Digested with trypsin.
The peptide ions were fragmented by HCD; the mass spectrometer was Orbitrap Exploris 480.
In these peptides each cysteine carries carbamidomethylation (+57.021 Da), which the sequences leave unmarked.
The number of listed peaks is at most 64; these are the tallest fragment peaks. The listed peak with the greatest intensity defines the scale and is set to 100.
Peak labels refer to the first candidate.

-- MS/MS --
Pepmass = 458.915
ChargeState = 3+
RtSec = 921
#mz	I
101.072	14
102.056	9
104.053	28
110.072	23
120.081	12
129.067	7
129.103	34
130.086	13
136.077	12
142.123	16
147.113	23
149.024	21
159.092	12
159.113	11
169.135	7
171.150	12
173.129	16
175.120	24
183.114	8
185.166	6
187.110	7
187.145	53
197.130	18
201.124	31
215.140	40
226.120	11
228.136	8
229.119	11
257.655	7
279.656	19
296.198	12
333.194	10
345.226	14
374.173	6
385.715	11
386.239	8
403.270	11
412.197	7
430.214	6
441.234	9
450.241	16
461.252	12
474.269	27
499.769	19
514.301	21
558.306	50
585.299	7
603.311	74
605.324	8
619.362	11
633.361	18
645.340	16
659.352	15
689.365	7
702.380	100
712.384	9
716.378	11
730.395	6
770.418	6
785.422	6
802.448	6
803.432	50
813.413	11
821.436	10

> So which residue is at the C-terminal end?
Lysine (K)

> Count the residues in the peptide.
Residue count: 13.

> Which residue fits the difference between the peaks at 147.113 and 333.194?
Measured gap 186.081 versus residue mass 186.079: a match to tryptophan (W).

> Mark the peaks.
147.113: y1 +K; 333.194: y2 +W; 461.252: y4 +GA; 558.306: y5 +P; 279.656: y5++; 659.352: y6 +T; 730.395: y7 +A; 386.239: b4; 514.301: b5 +Q; 257.655: b5++; 645.340: b6 +M; 716.378: b7 +A; 129.103: y1-H2O; 130.086: y1-NH3; 712.384: y7-H2O; 183.114: b2-NH3; 226.120: int(PGA); 412.197: int(PGAW); 430.214: int(VQMA); 101.072: Imm-Q; 104.053: Imm-M; 159.092: Imm-W

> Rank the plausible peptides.
KASVQMATPGAWK (0.99)

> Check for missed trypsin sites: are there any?
It contains 1, located after K1.

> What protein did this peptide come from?
Supervillin (Svil, Q8K4L3), residues 1029 to 1041.

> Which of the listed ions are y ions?
y1, y2, y4, y5, y6 and y7.

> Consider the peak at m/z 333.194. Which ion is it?
The m/z 333.194 peak is y2, meaning the last 2 residues (WK), charge 1+.